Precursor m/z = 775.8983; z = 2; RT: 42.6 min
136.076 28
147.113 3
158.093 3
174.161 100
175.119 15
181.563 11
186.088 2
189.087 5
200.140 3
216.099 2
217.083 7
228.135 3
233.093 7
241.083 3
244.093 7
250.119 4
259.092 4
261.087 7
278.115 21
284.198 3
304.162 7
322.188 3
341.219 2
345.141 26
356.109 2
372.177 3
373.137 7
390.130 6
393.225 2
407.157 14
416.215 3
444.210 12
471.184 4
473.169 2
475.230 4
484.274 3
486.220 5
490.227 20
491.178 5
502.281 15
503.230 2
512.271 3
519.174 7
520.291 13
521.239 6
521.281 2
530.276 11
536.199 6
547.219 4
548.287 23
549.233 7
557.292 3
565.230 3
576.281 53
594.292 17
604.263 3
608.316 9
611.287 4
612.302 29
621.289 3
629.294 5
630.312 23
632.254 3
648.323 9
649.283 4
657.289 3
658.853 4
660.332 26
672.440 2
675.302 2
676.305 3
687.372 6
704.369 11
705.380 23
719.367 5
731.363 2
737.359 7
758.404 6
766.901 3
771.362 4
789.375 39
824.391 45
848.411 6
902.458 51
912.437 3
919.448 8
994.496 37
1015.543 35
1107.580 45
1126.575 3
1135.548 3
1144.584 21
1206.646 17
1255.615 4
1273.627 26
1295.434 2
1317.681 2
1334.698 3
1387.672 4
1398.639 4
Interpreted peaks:
175.119  y1
322.188  y2
393.225  y3
521.281  y4
608.316  y5
737.359  y6
824.391  y7
994.496  y8
1107.580  y9
1206.646  y10
1334.698  y11
217.083  b2
345.141  b3
444.210  b4
557.292  b5
158.093  y1-NH3
1317.681  y11-NH3
658.853  y11-H2O^2
189.087  a2
416.215  a4
341.219  QVL internal
Top hit: SEQVLK[+42.0106]SESQAFR [0.99]
Calculated monoisotopic mass: 1549.7736 Da
Precursor mass error: +5.4 ppm
Intensity explained: 23%
Bonds covered: 11 of 12
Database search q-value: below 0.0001
Source protein: DNA-directed RNA polymerase, mitochondrial (RPO41, P13433)
Position in protein: 548-560
Protein's organism: Saccharomyces cerevisiae
Neutral mass: 1549.782 Da
Stretches of unproven order: S1-E2

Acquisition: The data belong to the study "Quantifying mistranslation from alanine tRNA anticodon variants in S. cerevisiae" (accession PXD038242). Species of origin: Saccharomyces cerevisiae. The sample: material: cells; medium: medium lacking leucine and uracil. Digest: trypsin. The peptide ions were fragmented by HCD; the mass spectrometer was Orbitrap Eclipse.